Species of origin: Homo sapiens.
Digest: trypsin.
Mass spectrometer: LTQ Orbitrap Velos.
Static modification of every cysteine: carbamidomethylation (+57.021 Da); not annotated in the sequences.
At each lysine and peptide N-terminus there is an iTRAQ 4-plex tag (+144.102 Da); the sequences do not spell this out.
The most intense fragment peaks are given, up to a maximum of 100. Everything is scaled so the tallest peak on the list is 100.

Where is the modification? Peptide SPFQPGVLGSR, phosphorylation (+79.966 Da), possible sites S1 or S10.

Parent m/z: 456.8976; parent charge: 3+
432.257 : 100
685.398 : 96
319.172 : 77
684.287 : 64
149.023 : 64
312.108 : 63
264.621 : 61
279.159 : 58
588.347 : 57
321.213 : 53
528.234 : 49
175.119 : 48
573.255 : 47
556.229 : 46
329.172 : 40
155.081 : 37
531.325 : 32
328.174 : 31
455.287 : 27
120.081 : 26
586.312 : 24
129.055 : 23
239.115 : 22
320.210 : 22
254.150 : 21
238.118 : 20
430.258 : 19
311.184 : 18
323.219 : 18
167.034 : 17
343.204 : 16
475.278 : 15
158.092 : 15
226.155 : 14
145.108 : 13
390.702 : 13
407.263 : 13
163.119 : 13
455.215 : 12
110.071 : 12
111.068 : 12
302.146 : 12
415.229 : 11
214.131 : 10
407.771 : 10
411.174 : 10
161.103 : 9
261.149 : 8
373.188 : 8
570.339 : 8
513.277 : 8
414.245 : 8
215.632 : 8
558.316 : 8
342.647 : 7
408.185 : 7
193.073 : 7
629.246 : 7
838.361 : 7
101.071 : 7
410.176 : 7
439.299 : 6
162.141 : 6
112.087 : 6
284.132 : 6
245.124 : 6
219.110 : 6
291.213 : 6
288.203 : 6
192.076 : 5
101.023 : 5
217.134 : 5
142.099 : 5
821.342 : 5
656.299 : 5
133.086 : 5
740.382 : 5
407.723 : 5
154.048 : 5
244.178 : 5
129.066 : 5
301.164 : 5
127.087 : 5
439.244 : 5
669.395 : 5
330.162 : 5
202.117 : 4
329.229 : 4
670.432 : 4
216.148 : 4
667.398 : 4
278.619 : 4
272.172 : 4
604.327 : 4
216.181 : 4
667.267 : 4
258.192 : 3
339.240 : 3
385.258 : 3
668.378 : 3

When tested against y3 at 319.172, y4 at 432.257 and y7 at 685.398, the placement at S1 holds and the placement at S10 does not. Assigned site S1: S(+79.97)PFQPGVLGSR.

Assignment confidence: almost certain
Fragment annotation: [(101.071, "Q immonium"), (112.087, "R-NH3 immonium"), (120.081, "F immonium"), (127.087, "internal PG-CO"), (145.108, "whole tag"), (155.081, "internal PG"), (158.092, "y1-NH3"), (175.119, "y1"), (245.124, "y2-NH3"), (254.150, "internal PGV"), (301.164, "y3-H2O"), (302.146, "y3-NH3"), (311.184, "b2-H3PO4"), (312.108, "b1"), (319.172, "y3"), (343.204, "y7²⁺"), (373.188, "internal PFQ"), (414.245, "y4-H2O"), (415.229, "y4-NH3"), (432.257, "y4"), (528.234, "a3"), (531.325, "y5"), (556.229, "b3"), (570.339, "y6-H2O"), (586.312, "b4-H3PO4"), (588.347, "y6"), (656.299, "a4"), (667.267, "b4-NH3"), (668.378, "y7-NH3"), (684.287, "b4"), (685.398, "y7"), (740.382, "b6-H3PO4"), (821.342, "b6-NH3"), (838.361, "b6")]